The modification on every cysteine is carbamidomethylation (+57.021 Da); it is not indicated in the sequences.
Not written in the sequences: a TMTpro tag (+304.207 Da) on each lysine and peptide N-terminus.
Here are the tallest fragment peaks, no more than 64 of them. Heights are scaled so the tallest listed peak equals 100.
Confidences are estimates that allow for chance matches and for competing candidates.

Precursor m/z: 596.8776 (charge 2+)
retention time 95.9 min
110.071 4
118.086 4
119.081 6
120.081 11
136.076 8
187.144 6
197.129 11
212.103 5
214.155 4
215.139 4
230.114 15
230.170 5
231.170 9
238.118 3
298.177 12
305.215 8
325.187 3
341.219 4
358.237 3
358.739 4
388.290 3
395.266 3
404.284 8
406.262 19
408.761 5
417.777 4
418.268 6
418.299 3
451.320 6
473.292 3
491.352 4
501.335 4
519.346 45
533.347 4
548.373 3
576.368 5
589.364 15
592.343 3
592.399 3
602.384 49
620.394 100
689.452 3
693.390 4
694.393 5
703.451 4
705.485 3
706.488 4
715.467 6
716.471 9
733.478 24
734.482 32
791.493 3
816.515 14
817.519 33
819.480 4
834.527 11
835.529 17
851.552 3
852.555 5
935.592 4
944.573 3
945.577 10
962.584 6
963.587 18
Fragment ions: 118.086 (y1 +V), 231.170 (y2 +I), 406.262 (b1 +T), 519.346 (b2 +I), 620.394 (b3 +T), 733.478 (b4 +L), 834.527 (b5 +T), 962.584 (b6 +Q), 341.219 (y3-H2O), 501.335 (b2-H2O), 602.384 (b3-H2O), 715.467 (b4-H2O), 816.515 (b5-H2O), 944.573 (b6-H2O), 491.352 (a2), 592.399 (a3), 705.485 (a4), 187.144 (int. IT-CO), 197.129 (int. IT-H2O), 212.103 (int. TQ-H2O), 215.139 (int. IT), 230.114 (int. TQ), 305.215 (whole tag)
Call: TITLTQIV
Estimated confidence: 99%
PTMs: only the fixed ones | Formula: C48[13C]7H98N10[15N]2O16 | Calculated mass: 1191.7399 Da | Error: +0.6 ppm | Intensity explained: 55% | Cleavages seen: 7 of 7 | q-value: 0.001 | Protein match: V-type proton ATPase subunit S1 (Atp6ap1, O54715) | Location: 456-463 | Taxon: Rattus norvegicus | Precursor neutral mass: 1191.741 Da | Cleavage: one end was not made by the enzyme

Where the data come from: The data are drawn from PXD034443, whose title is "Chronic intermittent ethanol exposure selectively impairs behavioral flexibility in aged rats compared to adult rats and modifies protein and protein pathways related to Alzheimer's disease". Source species: Rattus norvegicus. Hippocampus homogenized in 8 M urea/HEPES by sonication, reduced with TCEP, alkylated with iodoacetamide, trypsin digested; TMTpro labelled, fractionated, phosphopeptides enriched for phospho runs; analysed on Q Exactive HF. Sample conditions: material: hippocampus; time: young adult (8 weeks old at start); tmt mix: ethanol gavage and water gavage rats; fraction: 10. Proteolysis: trypsin. Data were collected on Q Exactive HF.